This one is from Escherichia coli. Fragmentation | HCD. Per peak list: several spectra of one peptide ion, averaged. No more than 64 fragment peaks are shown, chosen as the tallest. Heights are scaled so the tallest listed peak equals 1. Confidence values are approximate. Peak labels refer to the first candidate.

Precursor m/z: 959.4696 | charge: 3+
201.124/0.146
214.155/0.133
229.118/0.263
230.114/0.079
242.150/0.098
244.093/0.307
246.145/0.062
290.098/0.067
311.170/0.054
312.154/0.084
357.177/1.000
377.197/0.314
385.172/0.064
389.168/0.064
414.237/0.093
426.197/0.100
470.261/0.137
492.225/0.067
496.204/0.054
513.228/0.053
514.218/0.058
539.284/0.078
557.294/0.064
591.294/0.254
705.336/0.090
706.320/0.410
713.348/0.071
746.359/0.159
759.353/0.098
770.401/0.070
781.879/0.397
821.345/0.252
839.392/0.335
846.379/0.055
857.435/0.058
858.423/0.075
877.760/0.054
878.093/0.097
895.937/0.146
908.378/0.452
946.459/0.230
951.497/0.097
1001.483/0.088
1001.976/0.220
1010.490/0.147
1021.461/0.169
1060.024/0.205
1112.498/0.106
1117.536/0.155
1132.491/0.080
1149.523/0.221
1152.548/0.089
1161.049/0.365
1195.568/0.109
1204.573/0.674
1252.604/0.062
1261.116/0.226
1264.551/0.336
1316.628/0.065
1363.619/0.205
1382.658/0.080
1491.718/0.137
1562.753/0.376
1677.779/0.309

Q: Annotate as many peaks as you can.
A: b3 = 357.177, y8 = 908.378, y6 = 706.320, y14^2 = 781.879, y14 = 1562.753, y11 = 1264.551, y3 = 377.197, internal DQ = 244.093, b2 = 229.118, y5 = 591.294, y7 = 821.345, y10 = 1149.523, y12 = 1363.619, y9 = 1021.461, y13^2 = 746.359, a2 = 201.124, b4 = 470.261, y13 = 1491.718, internal QL-CO = 214.155, y22-NH3^2 = 1195.568, b7 = 759.353, internal QL = 242.150, internal AKVD = 414.237, y18-NH3^2 = 1001.483, y10-NH3 = 1132.491, internal QT = 230.114, b5-H2O = 539.284, b8 = 858.423, internal SSD = 290.098, y4 = 492.225, internal SSDV = 389.168, b5 = 557.294

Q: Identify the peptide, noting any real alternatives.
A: IDQLSSDVQTLNAKVDQLSN[Deamidated]DVN[Deamidated]AMR [confident]

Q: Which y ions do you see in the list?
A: y3, y4, y5, y6, y7, y8, y9, y10, y11, y12, y13 and y14.

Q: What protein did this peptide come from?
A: Major outer membrane lipoprotein Lpp (lpp, P69776), residues 27 to 52.